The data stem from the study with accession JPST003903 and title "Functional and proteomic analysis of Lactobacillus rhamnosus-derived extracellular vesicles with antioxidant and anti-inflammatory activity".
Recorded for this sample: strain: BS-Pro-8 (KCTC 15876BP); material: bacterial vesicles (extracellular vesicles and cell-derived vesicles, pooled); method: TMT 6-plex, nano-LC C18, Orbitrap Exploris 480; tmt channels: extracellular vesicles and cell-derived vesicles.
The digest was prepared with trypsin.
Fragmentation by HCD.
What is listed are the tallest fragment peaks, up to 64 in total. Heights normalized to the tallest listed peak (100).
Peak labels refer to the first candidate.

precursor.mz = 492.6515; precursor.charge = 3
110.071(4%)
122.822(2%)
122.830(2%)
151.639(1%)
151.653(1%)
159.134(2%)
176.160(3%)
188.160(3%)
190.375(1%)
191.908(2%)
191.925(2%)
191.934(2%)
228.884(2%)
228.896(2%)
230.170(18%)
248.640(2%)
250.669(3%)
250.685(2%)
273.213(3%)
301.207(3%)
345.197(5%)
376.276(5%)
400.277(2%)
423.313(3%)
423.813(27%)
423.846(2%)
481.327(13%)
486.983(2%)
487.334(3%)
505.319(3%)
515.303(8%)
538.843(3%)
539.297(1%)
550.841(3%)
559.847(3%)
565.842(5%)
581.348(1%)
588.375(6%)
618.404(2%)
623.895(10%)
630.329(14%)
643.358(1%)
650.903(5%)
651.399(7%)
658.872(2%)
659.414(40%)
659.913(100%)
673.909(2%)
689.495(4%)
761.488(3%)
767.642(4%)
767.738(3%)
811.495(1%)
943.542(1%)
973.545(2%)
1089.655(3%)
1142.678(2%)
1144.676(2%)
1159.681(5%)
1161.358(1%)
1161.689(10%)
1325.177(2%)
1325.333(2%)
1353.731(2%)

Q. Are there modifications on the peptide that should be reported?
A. Yes. Modification list: a TMT 6/10/11-plex tag on the N-terminus, a TMT 6/10/11-plex tag on K6 and a TMT 6/10/11-plex tag on K7.

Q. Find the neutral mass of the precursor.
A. A neutral mass of 1474.933 Da follows from (m/z − 1.00728) × 3.

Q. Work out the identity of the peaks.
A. [(376.28, "y1 +K[TMT6plex]"), (423.81, "y3++ +LK[TMT6plex]"), (481.33, "y4++ +D"), (538.84, "y5++ +D"), (588.38, "y6++ +V"), (301.21, "b1 +[TMT6plex]-A"), (400.28, "b2 +V"), (515.30, "b3 +D"), (630.33, "b4 +D"), (550.84, "b6++ +LK[TMT6plex]"), (273.21, "a1"), (230.17, "intact tag")]

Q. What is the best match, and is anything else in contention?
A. [TMT6plex]-AVDDLK[TMT6plex]K[TMT6plex]
Certainty: 99%

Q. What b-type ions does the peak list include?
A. b1, b2, b3, b4 and b6.

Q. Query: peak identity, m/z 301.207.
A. m/z 301.207 is b1: the first residue (A), charge 1+.

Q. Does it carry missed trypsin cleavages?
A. 1, located after K6.